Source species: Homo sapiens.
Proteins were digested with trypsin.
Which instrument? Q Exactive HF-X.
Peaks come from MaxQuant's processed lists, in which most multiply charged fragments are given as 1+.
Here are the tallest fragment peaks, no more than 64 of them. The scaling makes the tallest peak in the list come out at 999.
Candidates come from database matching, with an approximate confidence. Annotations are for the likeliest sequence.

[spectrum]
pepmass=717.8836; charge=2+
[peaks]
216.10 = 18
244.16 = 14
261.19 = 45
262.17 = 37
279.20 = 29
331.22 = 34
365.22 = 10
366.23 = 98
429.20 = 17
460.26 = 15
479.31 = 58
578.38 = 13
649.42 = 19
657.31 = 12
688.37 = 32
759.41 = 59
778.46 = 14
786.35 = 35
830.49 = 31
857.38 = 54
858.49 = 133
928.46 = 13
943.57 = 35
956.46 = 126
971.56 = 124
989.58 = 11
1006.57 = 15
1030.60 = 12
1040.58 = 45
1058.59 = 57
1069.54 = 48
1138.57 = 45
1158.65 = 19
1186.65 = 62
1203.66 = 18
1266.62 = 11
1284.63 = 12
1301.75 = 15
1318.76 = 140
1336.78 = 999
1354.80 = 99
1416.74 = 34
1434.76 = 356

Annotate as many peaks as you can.
mz,ion
279.20,y2 +QK[+4.0251]
366.23,y3 +S
479.31,y4 +L
578.38,y5 +V
649.42,y6 +A
778.46,y7 +E
1006.57,y9 +EV
429.20,b3 +R[+6.0201]VS[+79.9663]
657.31,b5 +EV
786.35,b6 +E
857.38,b7 +A
956.46,b8 +V
1069.54,b9 +L
1284.63,b11 +SQ
262.17,y2-NH3
331.22,b3-H3PO4
460.26,b4-H3PO4
688.37,b6-H3PO4
759.41,b7-H3PO4
858.49,b8-H3PO4
971.56,b9-H3PO4
1058.59,b10-H3PO4
1138.57,b10-H2O
1186.65,b11-H3PO4
1266.62,b11-H2O
928.46,a8
1434.76,precursor

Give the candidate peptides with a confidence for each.
R[+6.0201]VS[+79.9663]EVEAVLSQK[+4.0251] 99%

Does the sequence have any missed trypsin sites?
None present.

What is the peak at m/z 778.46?
For m/z 778.46, the assignment is y7: the last 7 residues (EAVLSQK), charge 1+.